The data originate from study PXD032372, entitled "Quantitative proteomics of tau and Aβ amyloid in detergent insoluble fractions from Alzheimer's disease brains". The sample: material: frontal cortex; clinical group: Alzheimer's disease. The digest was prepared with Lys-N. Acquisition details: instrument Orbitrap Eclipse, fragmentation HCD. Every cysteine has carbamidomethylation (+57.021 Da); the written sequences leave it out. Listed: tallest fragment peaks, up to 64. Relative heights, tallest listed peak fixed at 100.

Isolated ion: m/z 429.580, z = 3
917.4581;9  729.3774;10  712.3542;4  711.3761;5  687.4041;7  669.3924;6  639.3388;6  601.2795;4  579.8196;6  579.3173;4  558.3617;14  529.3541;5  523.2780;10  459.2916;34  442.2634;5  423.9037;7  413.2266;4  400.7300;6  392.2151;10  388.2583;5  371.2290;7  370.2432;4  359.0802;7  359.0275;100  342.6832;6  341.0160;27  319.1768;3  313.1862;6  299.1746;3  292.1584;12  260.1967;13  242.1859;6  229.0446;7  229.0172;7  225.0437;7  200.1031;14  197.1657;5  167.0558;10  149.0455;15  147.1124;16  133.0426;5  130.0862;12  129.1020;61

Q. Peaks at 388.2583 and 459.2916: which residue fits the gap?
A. It works out to 71.0333, which fits alanine (A) (residue mass 71.0371).

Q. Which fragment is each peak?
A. 129.1020 -> y1-H2O, 130.0862 -> y1-NH3, 147.1124 -> y1, 242.1859 -> b2, 260.1967 -> y2, 292.1584 -> b5-NH3++, 313.1862 -> int. AQL, 370.2432 -> y3-H2O, 371.2290 -> y3-NH3, 388.2583 -> y3, 423.9037 -> precursor-NH3+++, 442.2634 -> y4-NH3, 459.2916 -> y4, 523.2780 -> y9++, 558.3617 -> y5, 579.8196 -> y10++, 669.3924 -> y6-H2O, 687.4041 -> y6, 712.3542 -> b6-NH3, 729.3774 -> b6, 917.4581 -> y8

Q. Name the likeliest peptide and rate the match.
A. KLKDDEVAQLK
Est. probability: 0.99
Also possible: n/a